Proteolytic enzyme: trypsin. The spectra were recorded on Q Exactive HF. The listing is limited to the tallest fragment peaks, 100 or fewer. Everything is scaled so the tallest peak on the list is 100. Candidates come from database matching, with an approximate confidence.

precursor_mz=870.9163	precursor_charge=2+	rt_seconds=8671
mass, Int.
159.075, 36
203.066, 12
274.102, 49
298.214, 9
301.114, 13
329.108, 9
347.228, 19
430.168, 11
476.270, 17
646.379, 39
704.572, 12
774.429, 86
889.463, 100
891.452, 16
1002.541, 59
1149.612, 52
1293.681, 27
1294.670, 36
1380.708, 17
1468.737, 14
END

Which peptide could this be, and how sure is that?
SADSSGSFIDGAGLESLK
Confidence: 99%

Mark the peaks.
159.075 b2
203.066 internal-DS
274.102 b3
301.114 internal-DGAG
347.228 y3
476.270 y4
646.379 y6
774.429 y8
889.463 y9
1002.541 y10
1149.612 y11
1293.681 y13
1380.708 y14

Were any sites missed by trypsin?
Zero missed sites.

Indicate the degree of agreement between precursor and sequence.
The mass error is -1.9 ppm, as the calculated m/z is 870.9180.